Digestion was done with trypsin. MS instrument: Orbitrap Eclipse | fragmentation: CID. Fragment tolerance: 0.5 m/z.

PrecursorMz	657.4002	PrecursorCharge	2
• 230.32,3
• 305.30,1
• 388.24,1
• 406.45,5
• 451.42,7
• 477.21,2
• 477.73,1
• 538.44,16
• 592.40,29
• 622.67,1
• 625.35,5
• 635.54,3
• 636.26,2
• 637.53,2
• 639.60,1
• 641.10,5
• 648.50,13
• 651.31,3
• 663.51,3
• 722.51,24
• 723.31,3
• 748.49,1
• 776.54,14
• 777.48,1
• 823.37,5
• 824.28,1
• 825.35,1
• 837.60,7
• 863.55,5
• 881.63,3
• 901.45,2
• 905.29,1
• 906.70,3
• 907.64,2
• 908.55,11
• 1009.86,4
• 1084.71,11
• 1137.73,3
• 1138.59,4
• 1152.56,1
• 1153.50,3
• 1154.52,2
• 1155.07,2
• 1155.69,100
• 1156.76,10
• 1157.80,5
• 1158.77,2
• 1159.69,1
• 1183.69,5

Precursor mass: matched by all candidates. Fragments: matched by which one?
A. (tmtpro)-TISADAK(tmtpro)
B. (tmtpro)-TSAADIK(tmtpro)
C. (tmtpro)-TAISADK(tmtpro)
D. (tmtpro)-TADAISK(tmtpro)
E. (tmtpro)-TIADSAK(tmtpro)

(tmtpro)-TADAISK(tmtpro), option D.

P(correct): 0.99
Assignments: b1 at 406.45, y1 at 451.42, y2 at 538.44, b3 at 592.40, a4 at 635.54, prec-H2O++ at 648.50, b4 at 663.51, y4 at 722.51, y4 13C at 723.31, b5 at 776.54, b5 13C at 777.48, y5 at 837.60, b6 at 863.55, y6 at 908.55